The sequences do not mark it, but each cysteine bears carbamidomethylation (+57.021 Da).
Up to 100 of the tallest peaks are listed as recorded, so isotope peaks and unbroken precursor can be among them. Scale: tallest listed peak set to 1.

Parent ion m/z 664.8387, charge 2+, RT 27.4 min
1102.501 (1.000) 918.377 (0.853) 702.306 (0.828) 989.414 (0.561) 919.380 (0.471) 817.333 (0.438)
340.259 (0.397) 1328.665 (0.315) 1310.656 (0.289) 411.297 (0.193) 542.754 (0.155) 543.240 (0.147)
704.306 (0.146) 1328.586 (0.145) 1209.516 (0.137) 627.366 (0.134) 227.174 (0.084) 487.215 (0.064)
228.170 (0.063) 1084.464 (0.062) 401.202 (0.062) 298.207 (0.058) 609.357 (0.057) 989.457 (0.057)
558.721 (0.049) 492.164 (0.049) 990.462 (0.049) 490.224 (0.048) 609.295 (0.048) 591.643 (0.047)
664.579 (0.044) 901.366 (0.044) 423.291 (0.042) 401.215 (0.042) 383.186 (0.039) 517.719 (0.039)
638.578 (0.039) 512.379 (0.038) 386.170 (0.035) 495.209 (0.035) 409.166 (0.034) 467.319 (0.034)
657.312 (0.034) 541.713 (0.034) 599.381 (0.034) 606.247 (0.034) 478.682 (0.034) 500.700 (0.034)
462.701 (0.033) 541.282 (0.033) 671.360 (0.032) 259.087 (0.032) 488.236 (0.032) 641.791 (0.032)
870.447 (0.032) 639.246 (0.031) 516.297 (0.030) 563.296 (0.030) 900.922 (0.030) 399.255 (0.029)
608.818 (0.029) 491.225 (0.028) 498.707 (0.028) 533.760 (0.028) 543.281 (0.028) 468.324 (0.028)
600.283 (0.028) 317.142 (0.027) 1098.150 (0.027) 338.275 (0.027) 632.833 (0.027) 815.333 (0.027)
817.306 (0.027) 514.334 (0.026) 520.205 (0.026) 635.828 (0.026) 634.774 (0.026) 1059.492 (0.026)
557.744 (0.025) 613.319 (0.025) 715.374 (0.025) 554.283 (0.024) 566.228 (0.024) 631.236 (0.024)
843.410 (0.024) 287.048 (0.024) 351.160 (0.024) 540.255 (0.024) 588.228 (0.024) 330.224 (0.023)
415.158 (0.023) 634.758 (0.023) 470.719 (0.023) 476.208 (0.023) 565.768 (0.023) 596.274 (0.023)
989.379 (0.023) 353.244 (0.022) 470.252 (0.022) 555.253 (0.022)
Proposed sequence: LILATDPDREGE, 99%
Modified residues: none | Elemental formula: C56H93N15O22 | Precursor error: +0.7 ppm | Bonds covered: 6 of 11 | Source protein: DNA topoisomerase 1 (topA, A0A0H3CA12) | Taxon: Caulobacter vibrioides | Precursor neutral mass: 1327.663 Da | Termini: one end was not made by the enzyme | Order not fixed by the main ion series: P7-D8, R9-E12
What each peak is: {"227.174": "b2", "340.259": "b3", "401.202": "int(LATD)", "409.166": "y7^2", "411.297": "b4", "490.224": "y4", "491.225": "y4 13C", "495.209": "y9^2", "542.754": "y10-18^2", "543.240": "y10-17^2", "554.283": "b10-17^2", "555.253": "int(PDREG)", "588.228": "y5-17", "609.357": "b6-18", "627.366": "b6", "702.306": "y6", "817.333": "y7", "901.366": "y8-17", "918.377": "y8", "919.380": "y8 13C", "989.414": "y9", "1102.501": "y10", "1328.665": "precursor"}

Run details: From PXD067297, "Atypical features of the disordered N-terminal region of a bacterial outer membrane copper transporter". Sample species: Caulobacter vibrioides NA1000. The sample: strain: NA1000; medium: PYE. Digestion: trypsin. Instrument of acquisition: timsTOF Pro.